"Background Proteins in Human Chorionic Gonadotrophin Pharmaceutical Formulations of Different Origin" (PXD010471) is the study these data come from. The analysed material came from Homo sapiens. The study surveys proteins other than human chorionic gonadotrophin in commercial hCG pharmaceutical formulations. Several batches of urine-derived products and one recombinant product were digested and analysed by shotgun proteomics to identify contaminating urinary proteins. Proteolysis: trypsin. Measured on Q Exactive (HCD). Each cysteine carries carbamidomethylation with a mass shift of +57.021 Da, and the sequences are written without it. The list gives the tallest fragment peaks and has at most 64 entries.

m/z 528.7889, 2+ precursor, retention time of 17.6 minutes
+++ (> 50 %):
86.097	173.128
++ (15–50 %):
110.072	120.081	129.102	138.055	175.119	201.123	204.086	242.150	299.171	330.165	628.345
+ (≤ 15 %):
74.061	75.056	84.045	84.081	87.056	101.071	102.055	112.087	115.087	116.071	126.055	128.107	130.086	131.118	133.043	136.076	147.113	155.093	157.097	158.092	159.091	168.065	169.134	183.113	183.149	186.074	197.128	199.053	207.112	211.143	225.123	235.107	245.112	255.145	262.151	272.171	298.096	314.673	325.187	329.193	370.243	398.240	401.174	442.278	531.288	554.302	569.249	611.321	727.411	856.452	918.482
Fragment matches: y1 = 175.12; y4 = 531.29; y5 = 628.35; y5^2 = 314.67; y6 = 727.41; y7 = 856.45; b2 = 201.12; b3 = 330.17; y1-NH3 = 158.09; y3-NH3 = 401.17; b2-H2O = 183.11; a2 = 173.13; internal VP-CO = 169.13; internal PL-CO = 183.15; internal VP = 197.13; internal PL = 211.14; internal PLN = 325.19; Imm-E-H2O = 84.05; Imm-L/I = 86.10; Imm-N = 87.06; Imm-E = 102.06; Imm-R-NH3 = 112.09
Best hit: SIEVPLNER, probability 99%
Mods: none | Elemental formula: C45H77N13O16 | Source protein: Interleukin-13 receptor subunit alpha-1 (IL13RA1, P78552) | Location: 85-93 | Taxon: Homo sapiens | Measured neutral mass: 1055.563 Da | Order not fixed by the main ion series: S1-I2, L6-E8